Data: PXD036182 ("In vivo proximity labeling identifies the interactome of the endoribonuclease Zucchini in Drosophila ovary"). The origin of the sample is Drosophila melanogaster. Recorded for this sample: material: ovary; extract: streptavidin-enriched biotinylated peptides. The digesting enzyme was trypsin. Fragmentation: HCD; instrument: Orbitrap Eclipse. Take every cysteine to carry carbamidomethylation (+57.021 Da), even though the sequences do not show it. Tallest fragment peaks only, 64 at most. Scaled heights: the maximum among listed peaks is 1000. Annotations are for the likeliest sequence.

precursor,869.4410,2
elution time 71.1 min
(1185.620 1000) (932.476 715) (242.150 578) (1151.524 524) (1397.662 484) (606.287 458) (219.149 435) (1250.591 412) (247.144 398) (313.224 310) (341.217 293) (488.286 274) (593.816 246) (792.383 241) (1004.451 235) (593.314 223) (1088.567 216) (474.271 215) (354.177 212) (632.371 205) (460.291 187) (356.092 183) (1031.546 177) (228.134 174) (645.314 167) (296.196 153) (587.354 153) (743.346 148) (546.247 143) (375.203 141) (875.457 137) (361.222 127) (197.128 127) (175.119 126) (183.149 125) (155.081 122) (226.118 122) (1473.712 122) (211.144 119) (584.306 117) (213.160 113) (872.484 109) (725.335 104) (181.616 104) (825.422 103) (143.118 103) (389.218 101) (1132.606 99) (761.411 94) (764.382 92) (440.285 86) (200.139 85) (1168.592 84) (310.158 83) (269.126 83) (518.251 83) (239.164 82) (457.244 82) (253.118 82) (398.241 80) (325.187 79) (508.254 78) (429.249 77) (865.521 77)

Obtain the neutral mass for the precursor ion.
1736.867 Da, i.e. (m/z − 1.00728) × 2.

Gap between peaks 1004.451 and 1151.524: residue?
gap=147.073; residue=phenylalanine (F); residue mass=147.068

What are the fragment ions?
b3 242.15
y2 253.12
a4 313.22
b4 341.22
int PQQ 354.18
a5 460.29
b5 488.29
int FVFN 508.25
int FNFH 546.25
b6 587.35
y5 606.29
y6-18 725.34
y6 743.35
y8 1004.45
y9 1151.52
y10 1250.59
y11 1397.66

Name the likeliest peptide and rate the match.
AGLVFVFNFHPQQSF (firm, 99%)

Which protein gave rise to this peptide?
1,4-alpha-glucan branching enzyme (AGBE-RA, U3NIM6), residues 643 to 657 (other genes whose proteins hold it: 2).

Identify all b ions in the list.
b3, b4, b5 and b6.